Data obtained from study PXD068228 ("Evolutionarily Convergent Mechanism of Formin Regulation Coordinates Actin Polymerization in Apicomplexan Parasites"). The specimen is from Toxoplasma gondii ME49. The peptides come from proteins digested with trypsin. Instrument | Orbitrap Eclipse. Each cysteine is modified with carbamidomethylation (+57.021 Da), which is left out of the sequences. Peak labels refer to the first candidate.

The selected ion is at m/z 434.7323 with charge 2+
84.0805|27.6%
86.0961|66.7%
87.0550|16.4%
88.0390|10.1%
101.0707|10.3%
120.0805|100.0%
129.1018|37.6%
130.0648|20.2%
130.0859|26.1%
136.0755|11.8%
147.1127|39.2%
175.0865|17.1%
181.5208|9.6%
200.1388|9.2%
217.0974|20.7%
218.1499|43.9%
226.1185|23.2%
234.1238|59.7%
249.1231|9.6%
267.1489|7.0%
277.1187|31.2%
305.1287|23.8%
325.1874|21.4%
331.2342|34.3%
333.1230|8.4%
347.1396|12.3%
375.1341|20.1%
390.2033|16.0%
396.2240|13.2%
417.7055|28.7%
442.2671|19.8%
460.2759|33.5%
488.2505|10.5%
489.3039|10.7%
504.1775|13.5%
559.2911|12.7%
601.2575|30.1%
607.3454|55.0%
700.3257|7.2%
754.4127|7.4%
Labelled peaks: {"y1 +K": 147.11, "y2 +A": 218.15, "y3 +L": 331.23, "y4 +E": 460.28, "y5 +F": 607.35, "y6 +F": 754.41, "y1-H2O": 129.10, "y1-NH3": 130.09, "y2-H2O": 200.14, "y4-H2O": 442.27, "a1": 87.06, "a2": 234.12, "internal-FE-CO": 249.12, "internal-FE": 277.12, "internal-FEL": 390.20, "imm. K-NH3": 84.08, "imm. L/I": 86.10, "imm. F": 120.08}
Interpretation: NFFELAK 99%
PTMs: none
Elemental formula: C42H61N9O11
Calculated monoisotopic mass: 867.4491 Da
Matched intensity: 65%
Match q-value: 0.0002
From protein: Peptidyl-prolyl cis-trans isomerase (TGME49_270560, A0A125YV51)
Organism: Toxoplasma gondii
Residues the ladder does not order: none